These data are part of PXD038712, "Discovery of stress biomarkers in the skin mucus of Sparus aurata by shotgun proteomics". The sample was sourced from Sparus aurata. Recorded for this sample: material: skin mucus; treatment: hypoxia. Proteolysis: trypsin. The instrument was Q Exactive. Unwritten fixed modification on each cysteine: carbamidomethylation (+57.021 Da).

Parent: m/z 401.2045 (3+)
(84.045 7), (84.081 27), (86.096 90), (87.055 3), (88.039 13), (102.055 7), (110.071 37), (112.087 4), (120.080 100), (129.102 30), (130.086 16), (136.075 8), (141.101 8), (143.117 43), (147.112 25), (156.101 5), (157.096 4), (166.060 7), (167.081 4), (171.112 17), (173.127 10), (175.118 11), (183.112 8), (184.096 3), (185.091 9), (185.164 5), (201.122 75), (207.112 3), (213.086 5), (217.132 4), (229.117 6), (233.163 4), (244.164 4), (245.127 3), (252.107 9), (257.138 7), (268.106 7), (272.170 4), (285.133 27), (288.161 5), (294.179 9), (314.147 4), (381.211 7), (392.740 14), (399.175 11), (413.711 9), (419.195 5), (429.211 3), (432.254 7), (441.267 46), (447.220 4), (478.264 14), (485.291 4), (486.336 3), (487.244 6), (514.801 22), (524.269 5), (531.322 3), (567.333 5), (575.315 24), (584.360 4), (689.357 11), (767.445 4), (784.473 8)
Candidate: DLFHNPPSFK
Confidence: 0.99
Mods: none; Molecular formula: C57H80N14O15; Mass error: -0.9 ppm; Species: Sparus aurata
Annotated peaks: y1 +K (147.112) | y2 +F (294.179) | y3 +S (381.211) | y4 +P (478.264) | y5 +P (575.315) | y5^2 (288.161) | y6 +N (689.357) | y7^2 +H (413.711) | y8^2 +F (487.244) | b2 +DL (229.117) | b5^2 +FHN (314.147) | y1-H2O (129.102) | y1-NH3 (130.086) | a1 (88.039) | a2 (201.122) | internal-PS-CO (157.096) | internal-PS-H2O (167.081) | internal-PS (185.091) | internal-HN (252.107) | internal-FH-CO (257.138) | internal-FH (285.133) | internal-FHN (399.175) | internal-PPSF (429.211) | imm(K-NH3) (84.081) | imm(L/I) (86.096) | imm(N) (87.055) | imm(H) (110.071) | imm(F) (120.080)